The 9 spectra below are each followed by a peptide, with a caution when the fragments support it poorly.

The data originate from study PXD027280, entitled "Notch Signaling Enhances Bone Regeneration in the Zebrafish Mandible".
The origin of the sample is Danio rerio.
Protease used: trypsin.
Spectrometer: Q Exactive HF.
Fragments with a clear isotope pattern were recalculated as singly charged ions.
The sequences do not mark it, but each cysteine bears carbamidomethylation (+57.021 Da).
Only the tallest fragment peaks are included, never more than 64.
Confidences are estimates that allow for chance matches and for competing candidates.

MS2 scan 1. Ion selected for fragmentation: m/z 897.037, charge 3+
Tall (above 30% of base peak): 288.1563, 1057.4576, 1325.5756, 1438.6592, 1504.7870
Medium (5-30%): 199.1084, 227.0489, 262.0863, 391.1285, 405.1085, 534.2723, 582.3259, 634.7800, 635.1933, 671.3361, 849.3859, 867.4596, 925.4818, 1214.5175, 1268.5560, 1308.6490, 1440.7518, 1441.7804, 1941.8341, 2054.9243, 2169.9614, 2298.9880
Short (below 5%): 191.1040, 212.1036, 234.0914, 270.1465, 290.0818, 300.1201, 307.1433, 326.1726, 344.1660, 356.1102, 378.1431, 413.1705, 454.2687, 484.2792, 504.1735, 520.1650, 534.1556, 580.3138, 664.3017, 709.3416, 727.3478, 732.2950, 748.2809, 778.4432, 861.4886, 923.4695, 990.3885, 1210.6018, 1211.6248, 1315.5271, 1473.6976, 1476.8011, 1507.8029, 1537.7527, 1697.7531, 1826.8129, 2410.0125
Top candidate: TCEEDIDECVIGPNPCEHGGLCK - very strong, 99%
Peak labels:
* 307.14 = y2
* 534.27 = y5
* 671.34 = y6
* 1057.46 = y9
* 1268.56 = y11
* 634.78 = y11++
* 1325.58 = y12
* 1438.66 = y13
* 1697.75 = y15
* 849.39 = y15++
* 1826.81 = y16
* 1941.83 = y17
* 2054.92 = y18
* 2169.96 = y19
* 2298.99 = y20
* 1214.52 = y21++
* 262.09 = b2
* 391.13 = b3
* 520.17 = b4
* 635.19 = b5
* 748.28 = b6
* 2410.01 = y21-H2O
* 234.09 = a2
* 212.10 = PN internal
* 290.08 = CE internal
* 405.11 = DEC internal
* 504.17 = DECV internal
* 534.16 = CEED internal

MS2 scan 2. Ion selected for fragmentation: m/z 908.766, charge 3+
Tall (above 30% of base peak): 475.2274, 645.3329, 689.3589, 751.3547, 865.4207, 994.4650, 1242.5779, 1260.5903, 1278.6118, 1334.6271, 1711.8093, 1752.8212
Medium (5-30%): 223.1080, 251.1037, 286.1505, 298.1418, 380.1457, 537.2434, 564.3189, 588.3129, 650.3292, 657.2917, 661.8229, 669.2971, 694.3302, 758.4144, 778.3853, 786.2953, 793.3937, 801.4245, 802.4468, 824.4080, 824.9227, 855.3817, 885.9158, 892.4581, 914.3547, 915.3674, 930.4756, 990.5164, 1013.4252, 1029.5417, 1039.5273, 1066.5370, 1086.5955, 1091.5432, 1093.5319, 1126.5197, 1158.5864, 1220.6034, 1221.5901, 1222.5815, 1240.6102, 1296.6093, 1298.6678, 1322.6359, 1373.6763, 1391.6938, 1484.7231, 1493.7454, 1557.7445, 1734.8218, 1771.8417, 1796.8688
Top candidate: KFTYTTTFTENPAEVESQLNM[+15.9949]TR - very strong, 99%
Peak labels:
* 537.24 = y4
* 650.33 = y5
* 778.39 = y6
* 865.42 = y7
* 994.47 = y8
* 1093.53 = y9
* 1222.58 = y10
* 1091.54 = b9
* 1334.63 = b11
* 801.42 = y7-CH4SO

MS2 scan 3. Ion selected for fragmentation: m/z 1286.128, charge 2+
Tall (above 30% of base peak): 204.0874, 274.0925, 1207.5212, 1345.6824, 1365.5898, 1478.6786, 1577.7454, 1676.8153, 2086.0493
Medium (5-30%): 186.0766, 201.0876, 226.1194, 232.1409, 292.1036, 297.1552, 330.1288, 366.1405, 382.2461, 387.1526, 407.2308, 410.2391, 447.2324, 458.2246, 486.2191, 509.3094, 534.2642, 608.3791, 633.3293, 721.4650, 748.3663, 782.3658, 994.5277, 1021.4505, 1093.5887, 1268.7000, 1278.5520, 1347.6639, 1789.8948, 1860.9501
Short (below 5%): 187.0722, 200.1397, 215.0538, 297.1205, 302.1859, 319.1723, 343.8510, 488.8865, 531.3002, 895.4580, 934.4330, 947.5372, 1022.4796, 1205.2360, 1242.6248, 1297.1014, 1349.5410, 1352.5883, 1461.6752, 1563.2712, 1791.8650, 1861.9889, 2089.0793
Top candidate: AEEGVPQALVVISAGESADDVSQSGR - very strong, 99%
Peak labels:
* 232.14 = y2
* 319.17 = y3
* 447.23 = y4
* 534.26 = y5
* 633.33 = y6
* 748.37 = y7
* 934.43 = y9
* 1021.45 = y10
* 1207.52 = y12
* 1278.55 = y13
* 1365.59 = y14
* 1478.68 = y15
* 1577.75 = y16
* 1676.82 = y17
* 1789.89 = y18
* 1860.95 = y19
* 2086.05 = y21
* 201.09 = b2
* 330.13 = b3
* 387.15 = b4
* 486.22 = b5
* 782.37 = b8
* 895.46 = b9
* 994.53 = b10
* 1093.59 = b11
* 458.22 = a5
* 187.07 = EG internal
* 226.12 = PQ internal
* 297.16 = PQA internal
* 410.24 = PQAL internal
* 509.31 = PQALV internal
* 608.38 = PQALVV internal

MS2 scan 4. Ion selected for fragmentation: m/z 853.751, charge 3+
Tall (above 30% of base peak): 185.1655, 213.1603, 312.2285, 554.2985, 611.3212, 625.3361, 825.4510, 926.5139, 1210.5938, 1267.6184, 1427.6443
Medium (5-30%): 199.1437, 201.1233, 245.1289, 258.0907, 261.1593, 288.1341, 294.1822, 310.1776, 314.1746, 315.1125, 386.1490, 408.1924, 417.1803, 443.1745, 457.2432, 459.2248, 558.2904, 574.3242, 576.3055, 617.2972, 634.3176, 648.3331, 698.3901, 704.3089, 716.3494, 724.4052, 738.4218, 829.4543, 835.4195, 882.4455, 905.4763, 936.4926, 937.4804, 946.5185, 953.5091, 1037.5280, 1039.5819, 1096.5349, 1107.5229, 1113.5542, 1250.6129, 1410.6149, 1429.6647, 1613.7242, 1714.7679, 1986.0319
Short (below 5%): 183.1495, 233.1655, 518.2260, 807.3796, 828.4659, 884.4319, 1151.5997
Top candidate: LVVVDFTATWCGPCQSIAPFYK - moderate, 75%; else LVVVDFTATWCGPCQTIGPYFK - very weak, 10%
More than one sequence is compatible with the scan.
Peak labels (top candidate):
* 310.18 = y2
* 457.24 = y3
* 554.30 = y4
* 625.34 = y5
* 738.42 = y6
* 825.45 = y7
* 953.51 = y8
* 1113.55 = y9
* 1210.59 = y10
* 1267.62 = y11
* 634.32 = y11++
* 1427.64 = y12
* 1613.72 = y13
* 1714.77 = y14
* 213.16 = b2
* 312.23 = b3
* 946.52 = b9
* 936.49 = y8-NH3
* 1410.61 = y12-NH3
* 185.17 = a2
* 199.14 = VV internal
* 201.12 = SI internal
* 245.13 = PF internal
* 258.09 = PC internal
* 288.13 = TW internal
* 315.11 = CGP internal
* 386.15 = PCQ internal
* 408.19 = PFY internal
* 443.17 = GPCQ internal

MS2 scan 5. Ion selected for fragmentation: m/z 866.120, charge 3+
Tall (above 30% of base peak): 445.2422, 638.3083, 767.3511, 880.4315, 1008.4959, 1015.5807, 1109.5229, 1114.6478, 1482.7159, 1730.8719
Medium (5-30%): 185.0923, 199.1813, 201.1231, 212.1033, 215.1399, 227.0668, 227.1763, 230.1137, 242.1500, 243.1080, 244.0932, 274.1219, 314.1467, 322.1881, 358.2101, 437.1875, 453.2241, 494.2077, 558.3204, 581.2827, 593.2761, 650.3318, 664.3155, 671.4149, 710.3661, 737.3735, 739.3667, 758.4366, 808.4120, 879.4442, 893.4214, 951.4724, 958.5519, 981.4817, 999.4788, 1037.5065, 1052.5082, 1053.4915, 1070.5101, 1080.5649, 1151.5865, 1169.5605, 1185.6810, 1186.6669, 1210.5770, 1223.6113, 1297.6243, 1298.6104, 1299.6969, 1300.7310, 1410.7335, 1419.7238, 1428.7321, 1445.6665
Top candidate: LLEANTDNQAVQNAVGSLSLLSPNK - very strong, 99%
Peak labels:
* 358.21 = y3
* 445.24 = y4
* 558.32 = y5
* 671.41 = y6
* 758.44 = y7
* 958.55 = y9
* 1015.58 = y10
* 1114.65 = y11
* 1185.68 = y12
* 227.18 = b2
* 999.48 = b9
* 1070.51 = b10
* 1169.56 = b11
* 1297.62 = b12
* 1482.72 = b14
* 1410.73 = y14-NH3
* 739.37 = b7-H2O
* 981.48 = b9-H2O
* 1052.51 = b10-H2O
* 1053.49 = b10-NH3
* 1151.59 = b11-H2O
* 199.18 = a2
* 185.09 = SP internal
* 201.12 = SL internal
* 212.10 = PN internal
* 243.11 = NQ internal
* 314.15 = NQA internal

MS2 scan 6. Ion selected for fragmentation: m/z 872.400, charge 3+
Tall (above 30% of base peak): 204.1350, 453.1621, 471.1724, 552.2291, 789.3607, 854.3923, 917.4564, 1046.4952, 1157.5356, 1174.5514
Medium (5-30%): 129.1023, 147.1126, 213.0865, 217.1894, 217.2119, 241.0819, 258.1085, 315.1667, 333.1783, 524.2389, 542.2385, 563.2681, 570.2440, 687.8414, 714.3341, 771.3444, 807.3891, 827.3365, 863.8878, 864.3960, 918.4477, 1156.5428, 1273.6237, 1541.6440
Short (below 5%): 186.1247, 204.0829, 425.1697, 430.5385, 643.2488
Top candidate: EQDQPEKQEETVQEKPETEEGK - very strong, 99%
Peak labels:
* 147.11 = y1
* 204.14 = y2
* 333.18 = y3
* 563.27 = y5
* 789.36 = y7
* 917.46 = y8
* 1046.50 = y9
* 1174.55 = y10
* 1273.62 = y11
* 687.84 = y12++
* 258.11 = b2
* 129.10 = y1-H2O
* 186.12 = y2-H2O
* 315.17 = y3-H2O
* 771.34 = y7-H2O
* 1156.54 = y10-H2O
* 1157.54 = y10-NH3
* 241.08 = b2-NH3

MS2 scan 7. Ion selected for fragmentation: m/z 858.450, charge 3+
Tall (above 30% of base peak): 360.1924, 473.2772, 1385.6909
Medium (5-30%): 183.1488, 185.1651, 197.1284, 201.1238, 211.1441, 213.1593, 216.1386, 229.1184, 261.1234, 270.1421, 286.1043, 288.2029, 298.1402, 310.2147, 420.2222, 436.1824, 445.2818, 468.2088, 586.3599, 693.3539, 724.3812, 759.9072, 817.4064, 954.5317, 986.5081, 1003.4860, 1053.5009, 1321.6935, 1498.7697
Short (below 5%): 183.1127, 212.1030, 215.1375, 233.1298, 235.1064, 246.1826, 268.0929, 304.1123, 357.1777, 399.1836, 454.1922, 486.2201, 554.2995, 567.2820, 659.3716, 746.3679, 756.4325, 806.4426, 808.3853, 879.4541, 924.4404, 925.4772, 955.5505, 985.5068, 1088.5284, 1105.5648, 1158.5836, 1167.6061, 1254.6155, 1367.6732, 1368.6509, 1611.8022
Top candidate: ESSLSVPYVIIPMTLGNHM[+15.9949]IEVK - weak, 40%; else ESSLSVPYVIIPM[+15.9949]TLGNHMIEVK - very weak, 20%; else none of these - weak, 40%
The doubt is over which residue is modified.
Peak labels (top candidate):
* 246.18 = y2
* 1385.69 = y12
* 693.35 = y12++
* 1498.77 = y13
* 806.44 = y14++
* 304.11 = b3
* 1321.69 = y12-CH4SO
* 1367.67 = y12-H2O
* 1368.65 = y12-NH3
* 286.10 = b3-H2O
* 399.18 = b4-H2O
* 486.22 = b5-H2O
* 360.19 = VPY internal
* 473.28 = PYVI internal
* 586.36 = PYVII internal

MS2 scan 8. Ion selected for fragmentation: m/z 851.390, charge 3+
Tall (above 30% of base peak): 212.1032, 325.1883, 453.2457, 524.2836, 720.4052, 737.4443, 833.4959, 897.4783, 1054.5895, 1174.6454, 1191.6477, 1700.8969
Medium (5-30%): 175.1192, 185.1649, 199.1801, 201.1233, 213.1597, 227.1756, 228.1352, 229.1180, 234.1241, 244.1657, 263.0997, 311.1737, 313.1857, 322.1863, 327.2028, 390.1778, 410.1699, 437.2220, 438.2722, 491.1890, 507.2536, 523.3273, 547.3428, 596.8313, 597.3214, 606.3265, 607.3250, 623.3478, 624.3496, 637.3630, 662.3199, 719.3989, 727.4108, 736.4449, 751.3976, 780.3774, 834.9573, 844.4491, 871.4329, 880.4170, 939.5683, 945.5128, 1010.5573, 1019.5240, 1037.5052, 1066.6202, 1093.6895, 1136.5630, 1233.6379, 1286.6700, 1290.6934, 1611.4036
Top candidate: NFQFFTGESM[+15.9949]NPDGMIGLLDFR - strong, 90%
Peak labels:
* 175.12 = y1
* 322.19 = y2
* 437.22 = y3
* 720.41 = y6
* 833.50 = y7
* 1136.56 = y10
* 1233.64 = y11
* 390.18 = b3
* 234.12 = a2

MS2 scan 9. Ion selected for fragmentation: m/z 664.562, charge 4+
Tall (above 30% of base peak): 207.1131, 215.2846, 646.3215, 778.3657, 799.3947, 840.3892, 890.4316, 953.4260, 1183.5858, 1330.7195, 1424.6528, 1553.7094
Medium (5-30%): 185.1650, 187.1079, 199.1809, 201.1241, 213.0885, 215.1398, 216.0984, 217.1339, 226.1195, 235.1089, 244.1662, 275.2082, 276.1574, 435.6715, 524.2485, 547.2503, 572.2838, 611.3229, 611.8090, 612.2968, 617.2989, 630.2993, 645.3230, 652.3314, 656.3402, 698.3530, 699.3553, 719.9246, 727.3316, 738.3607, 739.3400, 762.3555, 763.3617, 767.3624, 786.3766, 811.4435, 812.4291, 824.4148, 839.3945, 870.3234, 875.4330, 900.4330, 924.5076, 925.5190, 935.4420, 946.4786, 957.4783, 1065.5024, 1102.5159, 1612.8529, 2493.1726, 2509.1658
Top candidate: FPQDSLDAHQFTTTINTM[+15.9949]SDNKK - weak, 60%; else none of these - weak, 40%
Peak labels:
* 275.21 = y2
* 839.39 = y7
* 953.43 = y8
* 2509.17 = b22
* 935.44 = y8-H2O
* 900.43 = b16-NH3++
* 217.13 = a2